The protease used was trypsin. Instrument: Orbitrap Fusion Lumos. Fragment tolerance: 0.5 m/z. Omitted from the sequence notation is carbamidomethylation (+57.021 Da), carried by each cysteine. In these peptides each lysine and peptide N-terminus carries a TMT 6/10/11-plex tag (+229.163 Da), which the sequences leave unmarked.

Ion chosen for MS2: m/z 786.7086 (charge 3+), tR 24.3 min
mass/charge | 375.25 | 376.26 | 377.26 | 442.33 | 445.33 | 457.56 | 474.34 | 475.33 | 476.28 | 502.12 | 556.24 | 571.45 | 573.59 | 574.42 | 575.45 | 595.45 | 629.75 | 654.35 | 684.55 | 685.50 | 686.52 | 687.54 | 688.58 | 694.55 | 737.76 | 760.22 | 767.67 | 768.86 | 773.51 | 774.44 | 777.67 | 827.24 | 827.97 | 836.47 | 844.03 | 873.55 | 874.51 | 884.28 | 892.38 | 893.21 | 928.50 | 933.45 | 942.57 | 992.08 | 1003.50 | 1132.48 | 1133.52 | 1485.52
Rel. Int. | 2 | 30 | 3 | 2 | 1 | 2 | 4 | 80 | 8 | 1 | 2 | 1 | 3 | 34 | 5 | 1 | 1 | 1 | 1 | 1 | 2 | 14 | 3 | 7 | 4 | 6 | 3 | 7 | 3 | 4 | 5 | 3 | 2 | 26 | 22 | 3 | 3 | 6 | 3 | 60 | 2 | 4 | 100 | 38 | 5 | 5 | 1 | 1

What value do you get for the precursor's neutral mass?
A neutral mass of 2357.104 Da follows from (m/z − 1.00728) × 3.

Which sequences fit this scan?
SQEGENEEGS[Phospho]EGELVVK
Probability: 95%
Other possibilities: none

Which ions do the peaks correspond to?
376.26 = y1, 377.26 = y1 isotope, 475.33 = y2, 476.28 = y2 isotope, 556.24 = b3-H2O, 574.42 = y3, 575.45 = y3 isotope, 687.54 = y4, 688.58 = y4 isotope, 760.22 = b5, 827.24 = b13-H2O²⁺, 836.47 = b13²⁺, 844.03 = b14-H3PO4²⁺ or y14-H3PO4²⁺, 873.55 = y6, 874.51 = b6, 893.21 = y14²⁺ or b14²⁺, 933.45 = b15-H2O²⁺, 942.57 = b15²⁺, 992.08 = b16²⁺, 1003.50 = b7, 1132.48 = b8, 1133.52 = b8 isotope, 1485.52 = b11

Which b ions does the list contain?
b5, b6, b7, b8, b11, b13, b15 and b16.

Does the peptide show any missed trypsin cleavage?
Zero missed sites.

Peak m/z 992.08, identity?
At m/z 992.08: b16²⁺, corresponding to the first 16 residues (SQEGENEEGSEGELVV), charge 2+.

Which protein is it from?
Phosphatidylinositol 3,4,5-trisphosphate 5-phosphatase 1 (INPP5D, Q92835), residues 763 to 779.